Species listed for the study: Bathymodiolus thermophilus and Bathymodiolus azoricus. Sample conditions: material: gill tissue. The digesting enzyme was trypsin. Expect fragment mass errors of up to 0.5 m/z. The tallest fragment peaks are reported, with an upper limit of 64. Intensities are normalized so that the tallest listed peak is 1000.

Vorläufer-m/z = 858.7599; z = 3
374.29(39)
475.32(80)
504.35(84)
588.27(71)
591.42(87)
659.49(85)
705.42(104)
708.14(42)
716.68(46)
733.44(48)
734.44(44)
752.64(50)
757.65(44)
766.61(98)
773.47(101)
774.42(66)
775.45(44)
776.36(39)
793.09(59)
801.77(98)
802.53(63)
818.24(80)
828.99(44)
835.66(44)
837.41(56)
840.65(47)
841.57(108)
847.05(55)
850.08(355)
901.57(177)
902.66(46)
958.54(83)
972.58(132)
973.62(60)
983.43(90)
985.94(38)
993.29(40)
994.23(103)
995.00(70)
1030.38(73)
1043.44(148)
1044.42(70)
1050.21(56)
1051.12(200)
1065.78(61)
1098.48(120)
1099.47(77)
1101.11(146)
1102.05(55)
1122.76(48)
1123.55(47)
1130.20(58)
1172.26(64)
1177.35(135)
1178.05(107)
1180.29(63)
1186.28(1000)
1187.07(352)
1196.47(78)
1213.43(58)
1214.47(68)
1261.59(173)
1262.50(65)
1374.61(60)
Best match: TDASTNANN(+0.98)KVDAEVAAQNAITGIGK
Conf.: 35%
Competing matches: TDASTN(+0.98)ANNKVDAEVAAQNAITGIGK [35%]; TDASTNAN(+0.98)NKVDAEVAAQNAITGIGK [20%]
The site of the modification is ambiguous.
Neutral mass: 2573.258 Da
Peak labels for the first candidate: 374.29 y4, 475.32 y5, 659.49 y7, 766.61 b15++, 773.47 y8, 801.77 b16++, 837.41 b17++, 901.57 y9, 902.66 y9 isotope, 958.54 b19++, 972.58 y10, 973.62 y10 isotope, 993.29 y20++, 994.23 b20++, 1050.21 y21++, 1177.35 b24-H2O++, 1186.28 b24++